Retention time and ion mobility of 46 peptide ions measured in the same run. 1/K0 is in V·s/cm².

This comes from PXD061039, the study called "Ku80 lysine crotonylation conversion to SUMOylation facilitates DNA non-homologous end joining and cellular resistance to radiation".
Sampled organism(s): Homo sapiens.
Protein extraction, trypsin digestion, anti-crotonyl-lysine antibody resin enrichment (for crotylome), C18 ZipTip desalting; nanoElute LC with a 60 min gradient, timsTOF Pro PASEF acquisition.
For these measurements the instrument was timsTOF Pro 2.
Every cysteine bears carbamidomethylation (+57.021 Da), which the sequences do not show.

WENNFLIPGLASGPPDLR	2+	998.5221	77.9	1.177
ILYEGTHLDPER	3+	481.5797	21.8	0.839
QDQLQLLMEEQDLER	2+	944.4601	57.6	1.144
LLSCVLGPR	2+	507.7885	30.2	0.852
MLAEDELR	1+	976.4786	19.3	1.177
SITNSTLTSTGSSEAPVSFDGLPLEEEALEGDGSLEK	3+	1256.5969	77.5	1.125
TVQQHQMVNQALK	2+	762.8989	7.5	1.043
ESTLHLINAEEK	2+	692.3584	18.7	1.029
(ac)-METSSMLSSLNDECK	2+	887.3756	58.8	1.176
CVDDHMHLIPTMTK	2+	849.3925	29.2	1.101
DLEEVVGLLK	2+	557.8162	69.3	0.876
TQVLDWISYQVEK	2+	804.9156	64.3	1.066
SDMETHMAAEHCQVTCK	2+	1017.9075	7.4	1.169
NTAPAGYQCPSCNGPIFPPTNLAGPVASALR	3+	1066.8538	73.7	1.074
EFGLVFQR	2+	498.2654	43.5	0.855
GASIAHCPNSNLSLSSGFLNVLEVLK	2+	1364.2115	81.6	1.352
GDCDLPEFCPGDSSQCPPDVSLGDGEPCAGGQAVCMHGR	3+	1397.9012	52.4	1.152
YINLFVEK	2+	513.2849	49.8	0.865
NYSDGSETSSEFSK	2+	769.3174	9.9	0.987
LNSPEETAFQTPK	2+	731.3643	24.2	1.057
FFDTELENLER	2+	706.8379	54.1	0.988
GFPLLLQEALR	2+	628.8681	73.8	0.957
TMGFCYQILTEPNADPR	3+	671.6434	57.6	0.943
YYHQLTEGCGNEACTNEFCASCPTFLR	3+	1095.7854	45.1	1.071
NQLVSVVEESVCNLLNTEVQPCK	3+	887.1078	85.8	0.992
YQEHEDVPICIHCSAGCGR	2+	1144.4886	17.8	1.210
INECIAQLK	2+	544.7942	20.3	0.897
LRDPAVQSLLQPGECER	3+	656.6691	34.9	0.864
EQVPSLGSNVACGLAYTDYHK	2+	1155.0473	44.7	1.263
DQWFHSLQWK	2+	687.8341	48.2	0.961
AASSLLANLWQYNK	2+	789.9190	64.7	1.073
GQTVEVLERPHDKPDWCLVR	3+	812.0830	33.4	1.024
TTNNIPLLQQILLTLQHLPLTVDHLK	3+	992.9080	88.6	1.038
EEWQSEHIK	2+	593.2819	7.5	0.922
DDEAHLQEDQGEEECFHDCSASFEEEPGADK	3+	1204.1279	31.9	1.073
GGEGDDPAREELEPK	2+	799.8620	10.1	1.067
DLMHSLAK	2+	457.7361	18.8	0.819
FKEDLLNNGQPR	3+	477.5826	16.9	0.803
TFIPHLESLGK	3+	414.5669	37.0	0.808
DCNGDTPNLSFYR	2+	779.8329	37.7	1.035
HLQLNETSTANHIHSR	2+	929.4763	6.4	1.131
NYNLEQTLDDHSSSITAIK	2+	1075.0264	43.4	1.210
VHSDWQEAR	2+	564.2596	4.7	0.879
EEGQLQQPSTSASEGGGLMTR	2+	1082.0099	25.6	1.203
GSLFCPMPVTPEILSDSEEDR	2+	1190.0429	74.7	1.287
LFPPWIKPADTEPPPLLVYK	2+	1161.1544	76.4	1.296